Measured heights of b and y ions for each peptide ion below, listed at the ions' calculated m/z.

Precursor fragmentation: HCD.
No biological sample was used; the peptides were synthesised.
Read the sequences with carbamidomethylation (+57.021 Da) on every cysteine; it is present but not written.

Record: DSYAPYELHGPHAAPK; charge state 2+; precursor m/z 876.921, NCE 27
147.113 / 3 [y1+]
244.166 / 33 [y2+]
315.203 / 10 [y3+]
366.130 / 28 [b3+]
386.240 / 2 [y4+]
437.167 / 15 [b4+]
620.352 / 3 [y6+]
658.841 / 100 [y12++]
677.373 / 21 [y7+]
694.359 / 27 [y13++]
755.341 / 9 [b14++]
775.891 / 10 [y14++]
803.868 / 3 [b15++]
814.432 / 18 [y8+]
819.407 / 10 [y15++]
927.516 / 14 [y9+]
1056.558 / 10 [y10+]
1076.468 / 8 [b9+]
1133.490 / 2 [b10+]
1219.622 / 6 [y11+]
1316.675 / 76 [y12+]
1438.639 / 8 [b13+]
1509.676 / 21 [b14+]

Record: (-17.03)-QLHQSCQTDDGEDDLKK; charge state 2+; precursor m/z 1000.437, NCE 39
147.113 / 12 [y1+]
275.208 / 31 [y2+]
362.182 / 100 [b3+]
388.292 / 16 [y3+]
490.241 / 55 [b4+]
503.319 / 12 [y4+]
577.273 / 29 [b5+]
618.346 / 8 [y5+]
627.246 / 3 [b11++]
737.304 / 11 [b6+]
804.410 / 16 [y7+]
865.362 / 9 [b7+]
919.437 / 9 [y8+]
1034.464 / 4 [y9+]
1081.437 / 9 [b9+]
1135.511 / 5 [y10+]
1196.464 / 6 [b10+]
1253.485 / 3 [b11+]
1510.633 / 4 [y13+]

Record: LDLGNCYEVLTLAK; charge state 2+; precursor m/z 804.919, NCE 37
147.113 / 36 [y1+]
218.150 / 62 [y2+]
229.118 / 100 [b2+]
331.234 / 38 [y3+]
342.202 / 28 [b3+]
432.282 / 70 [y4+]
513.267 / 21 [b5+]
545.366 / 50 [y5+]
644.434 / 30 [y6+]
673.297 / 5 [b6+]
773.477 / 31 [y7+]
836.361 / 5 [b7+]
936.540 / 25 [y8+]
1064.472 / 1 [b9+]
1096.571 / 14 [y9+]
1210.614 / 4 [y10+]
1267.635 / 12 [y11+]
1278.604 / 1 [b11+]

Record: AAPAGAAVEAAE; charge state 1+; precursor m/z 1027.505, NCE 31
148.060 / 4 [y1+]
219.098 / 6 [y2+]
240.134 / 6 [b3+]
311.171 / 5 [b4+]
368.193 / 100 [b5+]
439.230 / 53 [b6+]
510.267 / 74 [b7+]
518.246 / 5 [y5+]
609.336 / 47 [b8+]
738.378 / 49 [b9+]
809.415 / 27 [b10+]
880.452 / 10 [b11+]
885.431 / 35 [y10+]

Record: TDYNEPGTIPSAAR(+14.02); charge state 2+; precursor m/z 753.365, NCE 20
217.082 / 1 [b2+]
260.172 / 1 [y2+]
380.145 / 3 [b3+]
442.253 / 4 [y9++]
494.188 / 6 [b4+]
506.775 / 1 [y10++]
515.294 / 30 [y5+]
563.796 / 2 [y11++]
623.231 / 53 [b5+]
628.378 / 6 [y6+]
645.328 / 9 [y12++]
720.284 / 1 [b6+]
729.425 / 2 [y7+]
786.447 / 3 [y8+]
878.353 / 4 [b8+]
883.500 / 100 [y9+]
991.437 / 13 [b9+]
1012.542 / 6 [y10+]
1126.585 / 4 [y11+]

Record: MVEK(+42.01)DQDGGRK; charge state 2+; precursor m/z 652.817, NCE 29
147.113 / 5 [y1+]
231.116 / 53 [b2+]
360.159 / 13 [b3+]
360.235 / 5 [y3+]
417.257 / 53 [y4+]
473.241 / 35 [y8++]
530.264 / 16 [b4+]
532.284 / 27 [y5+]
537.762 / 100 [y9++]
579.764 / 21 [b10++]
587.297 / 40 [y10++]
645.291 / 18 [b5+]
660.342 / 56 [y6+]
775.369 / 68 [y7+]
888.377 / 9 [b7+]
945.475 / 52 [y8+]
1074.517 / 90 [y9+]
1158.521 / 8 [b10+]
1173.586 / 8 [y10+]

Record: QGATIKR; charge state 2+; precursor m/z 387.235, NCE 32
175.119 / 100 [y1+]
186.087 / 5 [b2+]
259.176 / 24 [y4++]
294.695 / 11 [y5++]
303.214 / 84 [y2+]
323.206 / 7 [y6++]
416.298 / 67 [y3+]
517.346 / 59 [y4+]
588.383 / 45 [y5+]
645.404 / 42 [y6+]

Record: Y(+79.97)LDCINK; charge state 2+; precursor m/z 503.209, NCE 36
147.113 / 79 [y1+]
261.156 / 100 [y2+]
357.121 / 45 [b2+]
374.240 / 25 [y3+]
472.148 / 6 [b3+]
534.270 / 38 [y4+]
632.179 / 3 [b4+]
649.297 / 90 [y5+]
762.381 / 23 [y6+]

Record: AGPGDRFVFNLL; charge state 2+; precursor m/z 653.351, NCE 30
129.066 / 3 [b2+]
132.102 / 15 [y1+]
245.186 / 43 [y2+]
359.229 / 4 [y3+]
398.167 / 3 [b5+]
400.706 / 8 [b8++]
474.240 / 16 [b9++]
506.297 / 6 [y4+]
531.262 / 75 [b10++]
554.268 / 7 [b6+]
587.804 / 30 [b11++]
589.322 / 14 [y10++]
701.337 / 8 [b7+]
800.405 / 51 [b8+]
908.535 / 3 [y7+]
947.473 / 45 [b9+]
1023.562 / 3 [y8+]
1061.516 / 100 [b10+]
1080.584 / 3 [y9+]
1174.600 / 14 [b11+]

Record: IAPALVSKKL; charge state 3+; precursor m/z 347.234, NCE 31
132.102 / 13 [y1+]
185.128 / 84 [b2+]
238.166 / 5 [y4++]
260.197 / 76 [y2+]
282.181 / 85 [b3+]
353.218 / 12 [b4+]
379.760 / 15 [y7++]
388.292 / 23 [y3+]
428.287 / 100 [y8++]
463.805 / 8 [y9++]
475.324 / 59 [y4+]
574.392 / 55 [y5+]
687.476 / 63 [y6+]
758.513 / 65 [y7+]
855.566 / 6 [y8+]

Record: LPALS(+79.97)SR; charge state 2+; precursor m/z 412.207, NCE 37
175.119 / 100 [y1+]
211.144 / 28 [b2+]
262.151 / 86 [y2+]
282.181 / 16 [b3+]
307.139 / 4 [y5++]
355.665 / 25 [y6++]
429.149 / 9 [y3+]
613.271 / 14 [y5+]
710.323 / 2 [y6+]

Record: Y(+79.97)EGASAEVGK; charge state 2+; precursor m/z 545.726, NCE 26
147.113 / 2 [y1+]
204.134 / 17 [y2+]
303.203 / 10 [y3+]
373.080 / 39 [b2+]
430.101 / 14 [b3+]
432.245 / 6 [y4+]
501.138 / 5 [b4+]
503.282 / 7 [y5+]
588.170 / 1 [b5+]
590.314 / 31 [y6+]
659.207 / 1 [b6+]
661.352 / 9 [y7+]
718.373 / 100 [y8+]
788.250 / 2 [b7+]
847.416 / 5 [y9+]
887.318 / 3 [b8+]

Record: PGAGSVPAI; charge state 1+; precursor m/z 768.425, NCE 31
155.081 / 11 [b2+]
203.139 / 4 [y2+]
226.119 / 34 [b3+]
283.140 / 100 [b4+]
300.192 / 60 [y3+]
370.172 / 68 [b5+]
399.260 / 11 [y4+]
469.241 / 66 [b6+]
566.293 / 8 [b7+]
637.330 / 8 [b8+]